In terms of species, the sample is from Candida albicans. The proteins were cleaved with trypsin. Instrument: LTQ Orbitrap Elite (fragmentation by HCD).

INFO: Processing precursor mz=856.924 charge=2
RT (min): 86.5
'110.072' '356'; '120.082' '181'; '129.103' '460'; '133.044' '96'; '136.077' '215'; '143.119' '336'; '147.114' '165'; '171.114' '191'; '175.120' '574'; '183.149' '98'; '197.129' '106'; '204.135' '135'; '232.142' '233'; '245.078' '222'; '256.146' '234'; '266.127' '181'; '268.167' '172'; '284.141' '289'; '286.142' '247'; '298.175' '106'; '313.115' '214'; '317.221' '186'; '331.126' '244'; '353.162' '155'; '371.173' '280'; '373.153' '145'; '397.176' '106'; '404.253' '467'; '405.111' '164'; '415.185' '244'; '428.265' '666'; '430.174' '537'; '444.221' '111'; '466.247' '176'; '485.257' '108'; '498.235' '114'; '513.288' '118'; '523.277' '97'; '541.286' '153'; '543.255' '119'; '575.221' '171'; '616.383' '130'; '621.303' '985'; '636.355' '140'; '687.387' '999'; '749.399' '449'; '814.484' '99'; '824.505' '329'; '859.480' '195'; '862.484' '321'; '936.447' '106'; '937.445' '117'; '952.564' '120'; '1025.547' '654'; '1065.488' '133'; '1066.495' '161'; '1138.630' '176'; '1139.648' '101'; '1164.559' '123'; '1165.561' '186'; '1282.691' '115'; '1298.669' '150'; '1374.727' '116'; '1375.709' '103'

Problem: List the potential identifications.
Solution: GIDEC[Carbamidomethyl]IYLKPSFDR
Conf.: 99%
Other candidates: n/a

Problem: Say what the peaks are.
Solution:
175.120	y1+
621.303	y5+
749.399	y6+
862.484	y7+
1025.547	y8+
1138.630	y9+
1298.669	y10+
171.114	b2+
286.142	b3+
415.185	b4+
575.221	b5+
397.176	b4-H2O+
143.119	a2+
405.111	int DEC[Carbamidomethyl]
120.082	imm. F
133.044	imm. C(cam)
136.077	imm. Y
Further peaks fit a co-eluting peptide: ETTTLVESYELPDGR (2+), giving y2+ 232.142, y4+ 444.221, y8+ 936.447, y9+ 1065.488, y10+ 1164.559